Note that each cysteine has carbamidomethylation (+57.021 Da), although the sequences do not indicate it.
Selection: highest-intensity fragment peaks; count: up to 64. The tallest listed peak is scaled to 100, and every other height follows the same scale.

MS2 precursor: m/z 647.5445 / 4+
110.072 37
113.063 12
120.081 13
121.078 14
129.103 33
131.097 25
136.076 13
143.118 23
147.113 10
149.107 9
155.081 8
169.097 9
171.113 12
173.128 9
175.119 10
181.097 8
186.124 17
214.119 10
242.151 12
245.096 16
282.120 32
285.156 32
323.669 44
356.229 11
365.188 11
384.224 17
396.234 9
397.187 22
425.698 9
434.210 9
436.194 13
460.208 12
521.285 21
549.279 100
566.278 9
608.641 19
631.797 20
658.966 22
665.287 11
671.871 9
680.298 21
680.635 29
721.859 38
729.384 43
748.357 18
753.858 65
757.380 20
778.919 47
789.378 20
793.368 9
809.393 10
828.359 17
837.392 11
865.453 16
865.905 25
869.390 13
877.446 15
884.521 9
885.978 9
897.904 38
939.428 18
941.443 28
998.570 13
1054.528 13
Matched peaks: 175.119: y1 +R; 665.287: y5; 828.359: y6 +Y; 941.443: y7 +L; 1054.528: y8 +I; 753.858: y12^2; 789.378: y13^2 +A; 869.390: y14^2 +C; 897.904: y15^2 +G; 680.298: y17^3 +PM[Oxidation]; 282.120: b3 +SGH; 436.194: b5 +PG; 549.279: b6 +L; 323.669: b7^2 +P; 793.368: b8 +M[Oxidation]; 397.187: b8^2; 425.698: b9^2 +G; 877.446: y7-CH4SO; 721.859: y12-CH4SO^2; 757.380: y13-CH4SO^2; 837.392: y14-CH4SO^2; 865.905: y15-CH4SO^2; 521.285: a6; 143.118: int GL-CO; 155.081: int PG; 169.097: int AP; 171.113: int GL; 245.096: int PM[Oxidation]; 566.278: int PM[Oxidation]AHI; 110.072: Imm-H; 136.076: Imm-Y; 680.635: y17^3 isotope
Top hit: SGHPGLPM[Oxidation]GCAPM[Oxidation]AHILYDEVM[Oxidation]R
Chance of being right: 0.99
Modifications: oxidation on M8, oxidation on M13 and oxidation on M22 | Theoretical neutral mass: 2586.1488 Da | Mass error: +0.1 ppm | Cleavages seen: 13 of 22 | Protein: Transketolase-1, chloroplastic (TKL-1, Q8RWV0) | Residues: 101-123 | Species: Arabidopsis thaliana | Observed mass: 2586.149 Da

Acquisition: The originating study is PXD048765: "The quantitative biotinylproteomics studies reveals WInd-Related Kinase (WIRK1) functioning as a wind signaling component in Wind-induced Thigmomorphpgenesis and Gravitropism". The sample was sourced from Arabidopsis thaliana. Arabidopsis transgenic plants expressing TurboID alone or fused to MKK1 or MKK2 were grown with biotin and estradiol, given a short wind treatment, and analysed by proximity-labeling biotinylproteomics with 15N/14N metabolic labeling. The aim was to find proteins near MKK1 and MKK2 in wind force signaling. Conditions of this sample: material: aerial parts; treatment: wind 4 m/s for 5 min; genotype: MKK1-TurboID transgenic. What were the spectra measured on? Orbitrap Fusion Lumos.